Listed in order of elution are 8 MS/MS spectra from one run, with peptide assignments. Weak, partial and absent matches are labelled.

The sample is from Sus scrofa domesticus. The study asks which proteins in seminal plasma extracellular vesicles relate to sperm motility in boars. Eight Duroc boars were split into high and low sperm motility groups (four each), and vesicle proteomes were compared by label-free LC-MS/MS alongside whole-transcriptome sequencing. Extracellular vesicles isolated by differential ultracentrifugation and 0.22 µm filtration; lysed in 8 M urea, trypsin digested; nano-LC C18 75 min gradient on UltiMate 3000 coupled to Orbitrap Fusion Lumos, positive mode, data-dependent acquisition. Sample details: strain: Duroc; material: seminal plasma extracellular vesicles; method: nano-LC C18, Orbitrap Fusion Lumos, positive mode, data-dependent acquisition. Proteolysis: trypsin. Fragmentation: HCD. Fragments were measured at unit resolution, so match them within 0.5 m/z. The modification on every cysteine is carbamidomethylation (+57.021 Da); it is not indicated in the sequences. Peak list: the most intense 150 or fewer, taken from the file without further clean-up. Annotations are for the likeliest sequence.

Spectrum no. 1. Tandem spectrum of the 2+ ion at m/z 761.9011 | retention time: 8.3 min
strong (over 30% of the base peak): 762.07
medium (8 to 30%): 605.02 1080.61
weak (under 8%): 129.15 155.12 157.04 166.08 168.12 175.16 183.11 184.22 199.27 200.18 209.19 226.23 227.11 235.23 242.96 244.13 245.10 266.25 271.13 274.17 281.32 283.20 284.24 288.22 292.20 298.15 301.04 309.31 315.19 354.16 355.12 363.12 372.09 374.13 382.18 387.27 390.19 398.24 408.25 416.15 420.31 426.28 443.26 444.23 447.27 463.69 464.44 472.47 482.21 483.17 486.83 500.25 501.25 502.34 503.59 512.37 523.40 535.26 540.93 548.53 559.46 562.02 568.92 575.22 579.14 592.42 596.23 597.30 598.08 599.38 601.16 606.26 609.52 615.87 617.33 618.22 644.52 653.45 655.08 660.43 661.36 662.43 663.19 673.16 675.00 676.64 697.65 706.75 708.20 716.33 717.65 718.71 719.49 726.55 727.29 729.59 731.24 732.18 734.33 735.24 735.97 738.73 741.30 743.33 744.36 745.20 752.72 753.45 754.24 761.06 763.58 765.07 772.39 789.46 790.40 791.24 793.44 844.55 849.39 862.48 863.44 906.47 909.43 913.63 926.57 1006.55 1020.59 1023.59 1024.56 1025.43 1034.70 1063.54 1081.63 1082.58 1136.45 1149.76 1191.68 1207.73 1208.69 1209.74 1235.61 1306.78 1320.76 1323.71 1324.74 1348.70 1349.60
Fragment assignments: 175.16 y(1) | 183.11 b(2)-NH3 | 200.18 b(2) | 288.22 y(2) | 298.15 b(3)-NH3 | 315.19 b(3) | 443.26 b(4) | 482.21 b(5)-H2O | 483.17 b(5)-H2O isotope | 500.25 b(5) | 501.25 y(5) | 502.34 y(5) isotope | 540.93 y(10)++ | 597.30 b(6) | 605.02 y(11)++ | 661.36 y(6) | 662.43 y(12)++ | 716.33 b(7)-H2O | 726.55 y(13)++ | 734.33 b(7) | 735.24 b(7) isotope | 752.72 p-H2O++ | 789.46 y(7) | 790.40 y(7) isotope | 862.48 b(8) | 863.44 b(8) isotope | 926.57 y(8) | 1023.59 y(9) | 1024.56 y(9) isotope | 1063.54 y(10)-NH3 | 1080.61 y(10) | 1081.63 y(10) isotope | 1208.69 y(11) | 1209.74 y(11) isotope | 1235.61 b(12) | 1323.71 y(12) | 1324.74 y(12) isotope | 1348.70 b(13) | 1349.60 b(13) isotope
Match: AQN(deam)KGPHKCGGVLR, probability 99%
Chemical formula: C63H107N23O19S | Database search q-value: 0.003

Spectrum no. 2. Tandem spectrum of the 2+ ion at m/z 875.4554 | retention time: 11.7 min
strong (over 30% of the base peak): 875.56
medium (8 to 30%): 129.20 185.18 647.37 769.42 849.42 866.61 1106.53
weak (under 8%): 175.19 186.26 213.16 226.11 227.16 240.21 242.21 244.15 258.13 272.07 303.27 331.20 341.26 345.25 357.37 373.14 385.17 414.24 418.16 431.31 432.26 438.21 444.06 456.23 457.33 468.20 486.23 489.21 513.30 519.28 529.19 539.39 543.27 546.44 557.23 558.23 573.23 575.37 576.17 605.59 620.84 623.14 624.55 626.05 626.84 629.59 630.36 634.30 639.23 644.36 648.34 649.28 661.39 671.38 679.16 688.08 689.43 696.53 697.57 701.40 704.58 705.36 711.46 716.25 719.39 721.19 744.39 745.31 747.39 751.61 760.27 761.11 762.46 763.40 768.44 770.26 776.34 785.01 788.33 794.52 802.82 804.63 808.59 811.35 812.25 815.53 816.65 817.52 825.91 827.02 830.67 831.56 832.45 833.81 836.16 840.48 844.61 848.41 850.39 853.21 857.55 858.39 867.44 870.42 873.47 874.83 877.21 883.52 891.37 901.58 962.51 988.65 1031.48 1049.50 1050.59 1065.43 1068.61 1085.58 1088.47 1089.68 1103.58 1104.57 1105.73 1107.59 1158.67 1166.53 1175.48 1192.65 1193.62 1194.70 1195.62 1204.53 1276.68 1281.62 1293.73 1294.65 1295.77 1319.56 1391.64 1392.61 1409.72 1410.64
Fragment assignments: 129.20 y(1)-H2O | 185.18 a(2) | 213.16 b(2) | 258.13 y(2)-NH3 | 341.26 b(3) | 414.24 y(3)-NH3 | 431.31 y(3) | 432.26 y(3) isotope | 438.21 b(4)-H2O | 456.23 b(4) | 457.33 b(4) isotope | 539.39 b(5)-H2O | 546.44 y(4) | 557.23 b(5) | 558.23 b(5) isotope | 644.36 b(6) | 647.37 y(5) | 648.34 y(5) isotope | 696.53 y(13)-H2O++ | 701.40 b(7) | 705.36 y(13)++ | 744.39 y(6)-H2O | 745.31 y(6)-H2O isotope | 762.46 y(6) | 763.40 y(6) isotope | 769.42 y(14)++ | 825.91 y(15)++ | 849.42 y(7) | 850.39 y(7) isotope | 866.61 p-H2O++ | 883.52 b(9)-H2O | 901.58 b(9) | 962.51 y(8) | 988.65 b(10) | 1031.48 y(9)-H2O | 1049.50 y(9) | 1050.59 y(9) isotope | 1085.58 b(11)-H2O | 1103.58 b(11) | 1104.57 b(11) isotope | 1106.53 y(10) | 1107.59 y(10) isotope | 1193.62 y(11) | 1194.70 y(11) isotope | 1276.68 y(12)-H2O | 1294.65 y(12) | 1295.77 y(12) isotope | 1319.56 b(13) | 1391.64 y(13)-H2O | 1409.72 y(13) | 1410.64 y(13) isotope
Match: VIKDTSGSISN(deam)TDRQK, probability 95%
Chemical formula: C71H124N22O29 | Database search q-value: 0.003

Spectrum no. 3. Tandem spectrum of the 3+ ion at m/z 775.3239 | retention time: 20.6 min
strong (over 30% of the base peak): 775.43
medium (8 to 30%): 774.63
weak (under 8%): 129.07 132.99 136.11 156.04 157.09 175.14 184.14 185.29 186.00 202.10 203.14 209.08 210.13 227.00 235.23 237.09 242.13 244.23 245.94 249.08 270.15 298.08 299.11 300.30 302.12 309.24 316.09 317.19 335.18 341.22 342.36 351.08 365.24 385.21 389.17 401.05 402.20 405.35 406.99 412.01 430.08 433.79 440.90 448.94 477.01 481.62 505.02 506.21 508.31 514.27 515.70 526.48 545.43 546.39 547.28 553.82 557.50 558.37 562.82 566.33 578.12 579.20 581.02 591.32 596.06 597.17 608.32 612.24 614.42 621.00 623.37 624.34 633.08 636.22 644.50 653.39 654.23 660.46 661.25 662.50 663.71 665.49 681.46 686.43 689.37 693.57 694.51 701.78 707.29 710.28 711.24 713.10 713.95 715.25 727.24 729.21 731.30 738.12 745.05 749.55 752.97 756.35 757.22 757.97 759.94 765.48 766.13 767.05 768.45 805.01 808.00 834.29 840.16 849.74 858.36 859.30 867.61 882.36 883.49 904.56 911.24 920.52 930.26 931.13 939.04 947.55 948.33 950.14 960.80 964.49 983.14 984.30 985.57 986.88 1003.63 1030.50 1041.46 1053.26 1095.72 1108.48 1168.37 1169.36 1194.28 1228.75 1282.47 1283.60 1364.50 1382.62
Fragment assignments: 175.14 y(1) | 202.10 b(3) | 299.11 b(4)-H2O | 317.19 b(4) | 335.18 y(2) | 430.08 b(5) | 506.21 y(4) | 653.39 y(5) | 654.23 y(5) isotope | 759.94 y(13)++ | 767.05 y(6) | 867.61 y(15)++ | 882.36 y(7) | 883.49 y(7) isotope | 947.55 y(16)++ | 983.14 y(8) | 984.30 y(8) isotope | 1041.46 b(10) | 1168.37 y(10) | 1282.47 y(11) | 1283.60 y(11) isotope
Match: GGSDLCSQHVNGQTDNFGNCR as its M+1 isotope, probability 55%; alternatively GGSDLCSQHVN(deam)GQTDNFGNCR, probability 25%; alternatively something unlisted, probability 20%
Deamidation and a 13C precursor both add about 1 Da.

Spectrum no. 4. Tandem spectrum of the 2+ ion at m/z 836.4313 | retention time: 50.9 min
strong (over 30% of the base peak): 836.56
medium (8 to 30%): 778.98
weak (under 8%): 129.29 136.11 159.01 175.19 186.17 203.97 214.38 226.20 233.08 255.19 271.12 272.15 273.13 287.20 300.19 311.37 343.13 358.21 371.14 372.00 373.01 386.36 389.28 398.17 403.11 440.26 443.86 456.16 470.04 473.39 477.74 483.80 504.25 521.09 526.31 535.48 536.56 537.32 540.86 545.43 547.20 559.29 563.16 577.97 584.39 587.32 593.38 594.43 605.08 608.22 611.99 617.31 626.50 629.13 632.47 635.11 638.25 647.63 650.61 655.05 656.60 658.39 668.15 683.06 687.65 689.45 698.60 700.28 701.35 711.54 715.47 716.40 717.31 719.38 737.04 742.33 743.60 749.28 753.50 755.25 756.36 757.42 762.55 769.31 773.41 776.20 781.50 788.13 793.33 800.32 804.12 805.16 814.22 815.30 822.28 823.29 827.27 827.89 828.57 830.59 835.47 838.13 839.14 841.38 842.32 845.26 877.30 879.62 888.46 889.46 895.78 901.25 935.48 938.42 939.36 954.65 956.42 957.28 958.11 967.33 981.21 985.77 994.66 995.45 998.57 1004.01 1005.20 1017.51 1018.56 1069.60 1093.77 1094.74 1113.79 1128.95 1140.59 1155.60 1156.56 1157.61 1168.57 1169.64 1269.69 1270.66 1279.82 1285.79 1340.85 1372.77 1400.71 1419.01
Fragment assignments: 175.19 y(1) | 255.19 y(2)-NH3 | 272.15 y(2) | 358.21 a(4) | 504.25 y(4) | 535.48 b(10)++ | 638.25 b(6)-NH3 | 716.40 y(6) | 717.31 y(6) isotope | 778.98 y(14)++ | 827.89 p-H2O++ | 841.38 b(8) | 842.32 b(8) isotope | 888.46 y(8) | 889.46 y(8) isotope | 938.42 b(9)-H2O | 956.42 b(9) | 957.28 b(9) isotope | 1017.51 y(9) | 1018.56 y(9) isotope | 1069.60 b(10) | 1155.60 y(10)-H2O | 1156.56 y(10)-NH3 | 1157.61 y(10)-NH3 isotope | 1168.57 b(11) | 1169.64 b(11) isotope | 1269.69 b(12) | 1270.66 b(12) isotope | 1400.71 b(13)
Match: N(deam)GNVLREGDLVTMPR, probability 99%
Chemical formula: C69H118N22O24S | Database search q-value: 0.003

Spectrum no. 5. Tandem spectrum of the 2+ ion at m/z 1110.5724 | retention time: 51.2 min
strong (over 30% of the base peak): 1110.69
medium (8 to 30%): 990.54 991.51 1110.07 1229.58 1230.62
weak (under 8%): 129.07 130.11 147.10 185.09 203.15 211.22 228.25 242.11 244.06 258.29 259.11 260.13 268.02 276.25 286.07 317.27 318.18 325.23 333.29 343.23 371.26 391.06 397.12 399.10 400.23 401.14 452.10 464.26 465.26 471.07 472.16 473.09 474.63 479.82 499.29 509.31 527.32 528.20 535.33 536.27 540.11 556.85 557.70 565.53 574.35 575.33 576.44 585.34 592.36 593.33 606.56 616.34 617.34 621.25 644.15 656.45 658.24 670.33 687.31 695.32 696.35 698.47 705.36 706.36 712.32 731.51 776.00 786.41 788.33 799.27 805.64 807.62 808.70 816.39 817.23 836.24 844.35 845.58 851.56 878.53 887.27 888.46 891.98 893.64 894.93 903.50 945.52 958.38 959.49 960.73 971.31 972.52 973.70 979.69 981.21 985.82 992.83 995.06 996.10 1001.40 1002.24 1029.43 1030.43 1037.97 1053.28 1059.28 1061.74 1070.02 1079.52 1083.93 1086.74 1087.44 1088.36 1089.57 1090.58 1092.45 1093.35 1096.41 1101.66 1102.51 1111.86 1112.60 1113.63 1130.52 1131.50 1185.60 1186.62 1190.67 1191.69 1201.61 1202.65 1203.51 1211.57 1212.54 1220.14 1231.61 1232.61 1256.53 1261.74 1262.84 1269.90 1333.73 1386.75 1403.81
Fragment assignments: 129.07 y(1)-H2O | 147.10 y(1) | 228.25 b(2) | 260.13 y(2) | 317.27 y(3) | 464.26 y(4) | 465.26 y(4) isotope | 472.16 b(4) | 473.09 b(4) isotope | 574.35 y(5)-H2O | 575.33 y(5)-NH3 | 576.44 y(5)-NH3 isotope | 592.36 y(5) | 593.33 y(5) isotope | 670.33 b(6)-NH3 | 687.31 b(6) | 705.36 y(6) | 788.33 a(7) | 799.27 b(7)-NH3 | 816.39 b(7) | 817.23 b(7) isotope | 887.27 b(8) | 893.64 y(8) | 958.38 b(9) | 959.49 b(9) isotope | 990.54 y(9) | 991.51 y(9) isotope | 1029.43 b(10) | 1089.57 y(10) | 1090.58 y(10) isotope | 1130.52 b(11) | 1131.50 b(11) isotope | 1190.67 y(11) | 1201.61 a(12) | 1211.57 b(12)-H2O | 1229.58 b(12) | 1230.62 b(12) isotope | 1261.74 y(12) | 1262.84 y(12) isotope | 1386.75 y(14)-NH3 | 1403.81 y(14)
Match: AREDSQEAAATVPSTIQFGLK as its M+1 isotope, probability 99%
Chemical formula: C95H155N27O34 | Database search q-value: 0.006

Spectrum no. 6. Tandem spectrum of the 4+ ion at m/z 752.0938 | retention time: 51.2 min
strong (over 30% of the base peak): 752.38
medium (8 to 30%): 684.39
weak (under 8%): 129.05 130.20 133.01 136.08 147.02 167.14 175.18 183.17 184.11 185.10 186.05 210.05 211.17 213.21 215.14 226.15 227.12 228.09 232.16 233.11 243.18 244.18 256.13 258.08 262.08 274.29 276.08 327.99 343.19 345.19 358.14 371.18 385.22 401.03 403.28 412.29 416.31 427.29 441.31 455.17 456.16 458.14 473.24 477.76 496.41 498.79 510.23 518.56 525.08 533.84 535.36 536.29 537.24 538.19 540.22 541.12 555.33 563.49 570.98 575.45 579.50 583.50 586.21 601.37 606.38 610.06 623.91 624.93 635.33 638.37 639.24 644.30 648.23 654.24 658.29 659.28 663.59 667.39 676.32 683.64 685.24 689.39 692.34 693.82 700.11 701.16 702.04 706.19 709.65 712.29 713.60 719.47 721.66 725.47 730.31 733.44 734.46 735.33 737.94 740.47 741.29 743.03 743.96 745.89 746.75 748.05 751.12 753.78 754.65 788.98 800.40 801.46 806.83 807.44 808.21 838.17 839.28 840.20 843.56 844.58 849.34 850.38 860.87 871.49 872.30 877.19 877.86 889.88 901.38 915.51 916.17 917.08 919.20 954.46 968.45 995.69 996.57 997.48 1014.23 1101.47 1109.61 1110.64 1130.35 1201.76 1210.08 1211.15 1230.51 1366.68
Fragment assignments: 136.08 imm. Y | 175.18 y(1) | 232.16 y(2) | 233.11 a(2) | 243.18 b(2)-H2O | 345.19 y(3) | 358.14 b(3)-H2O | 586.21 b(5) | 689.39 y(6) | 807.44 y(21)+++ | 849.34 y(7) | 877.19 y(23)+++ | 901.38 y(15)++ | 996.57 y(8) | 997.48 y(8) isotope | 1109.61 y(9) | 1130.35 y(20)++ | 1210.08 y(21)++ | 1366.68 y(11)
Match: EMDPICGTNGKSYANPCIFCSEKLGR as its M+1 isotope, probability 95%
Chemical formula: C125H198N36O42S4 | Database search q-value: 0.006

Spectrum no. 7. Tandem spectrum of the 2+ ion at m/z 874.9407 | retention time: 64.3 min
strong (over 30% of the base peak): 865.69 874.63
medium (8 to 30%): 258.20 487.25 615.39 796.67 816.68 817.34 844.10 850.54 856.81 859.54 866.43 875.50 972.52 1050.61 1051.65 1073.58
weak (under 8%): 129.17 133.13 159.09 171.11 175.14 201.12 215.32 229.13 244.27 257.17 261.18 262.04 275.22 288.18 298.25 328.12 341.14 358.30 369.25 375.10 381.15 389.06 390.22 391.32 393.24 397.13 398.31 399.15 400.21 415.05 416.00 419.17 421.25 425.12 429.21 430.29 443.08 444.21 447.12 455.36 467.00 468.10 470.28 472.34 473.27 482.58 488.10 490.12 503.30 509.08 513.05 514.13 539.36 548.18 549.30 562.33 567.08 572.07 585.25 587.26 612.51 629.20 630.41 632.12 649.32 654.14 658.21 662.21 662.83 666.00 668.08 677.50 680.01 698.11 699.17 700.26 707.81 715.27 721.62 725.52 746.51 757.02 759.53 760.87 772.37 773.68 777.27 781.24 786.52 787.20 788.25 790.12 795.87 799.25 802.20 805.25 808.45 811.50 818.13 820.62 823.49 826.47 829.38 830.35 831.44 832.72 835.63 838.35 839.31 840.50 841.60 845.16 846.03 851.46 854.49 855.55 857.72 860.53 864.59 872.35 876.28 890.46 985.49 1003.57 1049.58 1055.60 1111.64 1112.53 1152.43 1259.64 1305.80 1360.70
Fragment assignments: 159.09 imm. W | 201.12 a(2) | 229.13 b(2) | 257.17 y(2)-H2O | 275.22 y(2) | 389.06 b(3) | 390.22 y(3) | 430.29 y(7)++ | 470.28 y(4)-NH3 | 487.25 y(4) | 488.10 y(4) isotope | 490.12 b(4) | 615.39 y(5) | 630.41 y(10)++ | 658.21 b(5)-H2O | 746.51 y(6) | 760.87 y(12)++ | 777.27 b(6) | 817.34 y(13)++ | 859.54 y(7) | 860.53 y(7) isotope | 865.69 p-H2O++ | 872.35 b(7)-H2O | 890.46 b(7) | 972.52 y(8) | 985.49 b(8)-H2O | 1003.57 b(8) | 1055.60 y(9)-H2O | 1073.58 y(9) | 1259.64 y(10) | 1360.70 y(11)
Match: N(deam)LCTWTILMKPDQK, probability 99%
Chemical formula: C77H125N19O23S2 | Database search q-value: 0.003

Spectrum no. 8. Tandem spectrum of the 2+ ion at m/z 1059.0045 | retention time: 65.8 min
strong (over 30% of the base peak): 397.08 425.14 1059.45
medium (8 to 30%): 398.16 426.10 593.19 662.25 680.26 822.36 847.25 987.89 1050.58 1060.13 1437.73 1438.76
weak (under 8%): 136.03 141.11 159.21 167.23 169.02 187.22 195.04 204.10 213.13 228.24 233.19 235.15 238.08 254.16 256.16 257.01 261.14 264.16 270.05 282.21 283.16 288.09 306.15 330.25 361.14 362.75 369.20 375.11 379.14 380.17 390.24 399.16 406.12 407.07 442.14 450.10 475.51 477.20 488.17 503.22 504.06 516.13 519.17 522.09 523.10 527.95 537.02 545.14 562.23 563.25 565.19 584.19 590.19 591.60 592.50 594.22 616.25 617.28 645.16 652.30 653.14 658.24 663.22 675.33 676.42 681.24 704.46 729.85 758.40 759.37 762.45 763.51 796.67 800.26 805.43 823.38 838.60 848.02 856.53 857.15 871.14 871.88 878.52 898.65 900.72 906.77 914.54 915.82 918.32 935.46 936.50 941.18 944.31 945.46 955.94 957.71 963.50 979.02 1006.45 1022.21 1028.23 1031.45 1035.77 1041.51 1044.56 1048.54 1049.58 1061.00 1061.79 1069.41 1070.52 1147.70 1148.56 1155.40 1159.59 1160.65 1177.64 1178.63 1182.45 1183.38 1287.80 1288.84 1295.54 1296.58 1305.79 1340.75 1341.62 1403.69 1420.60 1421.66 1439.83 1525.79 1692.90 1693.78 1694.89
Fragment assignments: 270.05 b(3)-H2O | 288.09 b(3) | 397.08 a(4) | 407.07 b(4)-H2O | 425.14 b(4) | 426.10 b(4) isotope | 522.09 b(5) | 523.10 b(5) isotope | 562.23 y(5) | 563.25 y(5) isotope | 565.19 a(6) | 593.19 b(6) | 594.22 b(6) isotope | 652.30 a(7) | 662.25 b(7)-H2O | 675.33 y(6) | 676.42 y(6) isotope | 680.26 b(7) | 822.36 y(7) | 823.38 y(7) isotope | 915.82 y(16)++ | 935.46 y(8) | 936.50 y(8) isotope | 987.89 y(18)++ | 1048.54 y(9) | 1069.41 b(10) | 1177.64 y(10) | 1178.63 y(10) isotope | 1182.45 b(11) | 1295.54 b(12) | 1340.75 y(11) | 1437.73 y(12) | 1692.90 y(15) | 1693.78 b(15)-H2O | 1694.89 b(15)-H2O isotope
Match: (fo)-DSGHPASPYEIIFLRDSQG, probability 85%; alternatively something unlisted, probability 15%
Chemical formula: C93H137N25O32 | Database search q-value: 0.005